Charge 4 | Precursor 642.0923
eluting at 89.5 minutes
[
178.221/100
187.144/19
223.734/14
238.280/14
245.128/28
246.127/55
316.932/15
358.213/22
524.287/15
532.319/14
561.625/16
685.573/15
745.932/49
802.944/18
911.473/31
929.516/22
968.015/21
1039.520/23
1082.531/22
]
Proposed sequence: C(cam)LPFIIGC(cam)NPTILHVHELYIR
P(correct): 90%
Mods: carbamidomethylation on C1 and carbamidomethylation on C8 | Formula: C118H185N31O29S2 | Matched intensity: 43% | Stretches of unproven order: C1-I5, G7-C8, P10-H14, V15-R21
Matched peaks: 929.52: y7 | 745.93: y12 2+ | 802.94: y13 2+ | 911.47: y15 2+ | 968.02: y16 2+ | 246.13: a2 | 358.21: int(LPF)

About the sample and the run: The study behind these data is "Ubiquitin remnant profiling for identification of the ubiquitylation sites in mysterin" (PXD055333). Sample organism: Homo sapiens. Sample conditions: strain: HEK293T; material: cells; genotype: mysterin RZ finger mutant (H4509A) overexpression; extract: K-ε-GG ubiquitin remnant peptide enrichment. The proteins were cleaved with trypsin. The fragmentation method was HCD, and the measurements were made on Orbitrap Fusion Lumos.